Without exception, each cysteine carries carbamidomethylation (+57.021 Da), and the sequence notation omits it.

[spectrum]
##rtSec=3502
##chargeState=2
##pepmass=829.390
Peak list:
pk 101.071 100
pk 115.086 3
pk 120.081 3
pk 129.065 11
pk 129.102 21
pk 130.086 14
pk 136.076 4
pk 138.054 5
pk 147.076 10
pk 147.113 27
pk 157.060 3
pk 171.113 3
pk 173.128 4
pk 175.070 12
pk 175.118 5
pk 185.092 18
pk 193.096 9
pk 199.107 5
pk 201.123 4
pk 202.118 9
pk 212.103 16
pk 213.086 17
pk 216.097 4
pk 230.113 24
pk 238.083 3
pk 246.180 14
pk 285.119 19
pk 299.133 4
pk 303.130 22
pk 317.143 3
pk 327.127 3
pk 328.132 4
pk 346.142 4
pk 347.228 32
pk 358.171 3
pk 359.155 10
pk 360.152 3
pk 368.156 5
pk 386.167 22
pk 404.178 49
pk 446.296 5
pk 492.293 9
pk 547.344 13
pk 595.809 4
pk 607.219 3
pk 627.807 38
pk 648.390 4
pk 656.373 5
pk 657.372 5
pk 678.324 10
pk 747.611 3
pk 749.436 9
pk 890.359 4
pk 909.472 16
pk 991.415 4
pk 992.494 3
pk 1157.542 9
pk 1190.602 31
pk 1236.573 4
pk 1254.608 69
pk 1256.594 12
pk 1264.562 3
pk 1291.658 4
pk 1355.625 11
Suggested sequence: SSQTPTM[+15.9949]CTTTVTVK, confident, 99%
PTMs: oxidation on M7 | Bonds covered: 12 of 14 | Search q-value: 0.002 | Protein's organism: Homo sapiens | Specificity: one end was not made by the enzyme
Ion assignments: 101.071 immonium Q; 1254.608 y11; 404.178 b4; 627.807 y11++; 347.228 y3; 1190.602 y11-CH4SO; 147.113 y1; 230.113 int(QT); 303.130 b3; 386.167 b4-H2O; 129.102 y1-H2O; 285.119 b3-H2O; 212.103 int(QT-H2O); 909.472 y8; 130.086 y1-NH3; 246.180 y2; 547.344 y5; 175.070 b2; 678.324 y12++; 147.076 a2; 1157.542 y10; 749.436 y7; 202.118 int(QT-CO); 446.296 y4; 199.107 int(TP); 216.097 int(SQ); 201.123 int(TV); 328.132 int(PTM[+15.9949]-H2O); 648.390 y6; 595.809 y11-CH4SO++; 1291.658 y12-CH4SO; 173.128 int(TV-CO); 299.133 int(SQT-H2O); 346.142 int(PTM[+15.9949]); 171.113 int(TP-CO); 157.060 b2-H2O; 317.143 int(SQT); 607.219 int(PTM[+15.9949]CT)

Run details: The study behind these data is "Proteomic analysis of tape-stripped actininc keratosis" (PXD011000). Origin (species): Homo sapiens. Sample details: material: tape-stripped skin stratum corneum; clinical group: normal skin. Digestion was done with trypsin. Precursors were fragmented using HCD; instrument: Q Exactive.